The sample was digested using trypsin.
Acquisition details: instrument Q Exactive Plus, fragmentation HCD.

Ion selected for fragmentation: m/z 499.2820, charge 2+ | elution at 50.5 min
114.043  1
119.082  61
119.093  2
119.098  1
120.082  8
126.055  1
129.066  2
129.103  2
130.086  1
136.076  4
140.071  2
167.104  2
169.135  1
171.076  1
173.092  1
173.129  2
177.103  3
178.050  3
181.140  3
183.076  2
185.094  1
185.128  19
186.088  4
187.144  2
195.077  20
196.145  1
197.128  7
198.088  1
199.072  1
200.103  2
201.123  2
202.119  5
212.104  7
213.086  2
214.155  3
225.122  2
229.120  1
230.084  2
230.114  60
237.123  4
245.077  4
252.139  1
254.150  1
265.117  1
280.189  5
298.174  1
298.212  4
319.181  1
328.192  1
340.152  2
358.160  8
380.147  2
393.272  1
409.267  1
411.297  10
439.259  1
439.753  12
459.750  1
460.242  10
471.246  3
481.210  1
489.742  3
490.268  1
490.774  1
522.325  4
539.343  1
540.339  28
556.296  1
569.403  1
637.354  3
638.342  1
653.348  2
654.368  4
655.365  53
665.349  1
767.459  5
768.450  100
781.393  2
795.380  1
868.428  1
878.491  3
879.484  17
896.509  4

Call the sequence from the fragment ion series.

Precursor at m/z 499.2820 and 2+, hence neutral mass 996.549 Da.

y series, read from the C-terminus, starting from water plus a proton (19.018):
y1 185.128: +166.110 = R(+10.01)
y2 298.212: +113.084 = L/I
y3 411.297: +113.085 = L/I
y4 540.339: +129.042 = E
y5 655.365: +115.026 = D
y6 768.450: +113.085 = L/I
y7 896.509: +128.059 = Q
What remains between the final y ion and the whole peptide (MH+)? 101.05 = T

The peptide TQIDELLR(+10.01) is the match, with a theoretical mass of 996.548 Da. The steps do not tell L from I, so the letters chosen there are not shown by the ladders.

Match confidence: 0.99
Identified fragments:
y1	185.128
int ID-28	201.123
a2	202.119
b2-18	212.104
b2-17	213.086
int ID	229.120
b2	230.114
int DE	245.077
y2	298.212
y5-18^2+	319.181
int IDE-18	340.152
int IDE	358.160
y3	411.297
y7-18^2+	439.753
int IDEL	471.246
parent-17^2+	490.774
y4-18	522.325
y4	540.339
y5-18	637.354
y5-17	638.342
y5	655.365
y6	768.450
y7-18	878.491
y7-17	879.484
y7	896.509